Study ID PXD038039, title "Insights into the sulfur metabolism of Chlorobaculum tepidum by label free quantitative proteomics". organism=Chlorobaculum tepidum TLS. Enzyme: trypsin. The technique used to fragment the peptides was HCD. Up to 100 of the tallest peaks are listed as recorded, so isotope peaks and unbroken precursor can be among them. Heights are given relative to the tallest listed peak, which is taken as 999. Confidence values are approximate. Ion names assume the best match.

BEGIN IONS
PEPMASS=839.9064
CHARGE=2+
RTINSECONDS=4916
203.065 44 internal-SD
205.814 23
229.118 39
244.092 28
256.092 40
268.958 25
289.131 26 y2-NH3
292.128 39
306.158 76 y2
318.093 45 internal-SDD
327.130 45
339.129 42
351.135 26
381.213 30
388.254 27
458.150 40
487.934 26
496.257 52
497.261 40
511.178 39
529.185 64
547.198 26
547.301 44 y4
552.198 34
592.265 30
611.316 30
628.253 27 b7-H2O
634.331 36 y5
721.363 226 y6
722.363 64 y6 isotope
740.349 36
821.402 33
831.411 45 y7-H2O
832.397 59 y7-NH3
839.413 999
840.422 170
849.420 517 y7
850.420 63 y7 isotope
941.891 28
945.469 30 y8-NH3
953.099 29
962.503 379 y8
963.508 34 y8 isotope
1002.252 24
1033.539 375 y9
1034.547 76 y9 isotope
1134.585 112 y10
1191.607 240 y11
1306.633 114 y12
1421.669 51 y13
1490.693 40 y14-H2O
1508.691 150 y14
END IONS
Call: AVSDDGTAIQSSQIMR [high, 99%]
Elemental formula: C67H115N21O27S; Theoretical neutral mass: 1677.7992 Da; Precursor error: -0.6 ppm; Matched intensity: 58%; Bond coverage: 12 of 15; Source protein: Dihydroorotase (pyrC, Q8KDK5); Species: Chlorobaculum tepidum; Observed mass: 1677.798 Da; Order not shown by the fragments: A1-V2, Q13-I14, M15-R16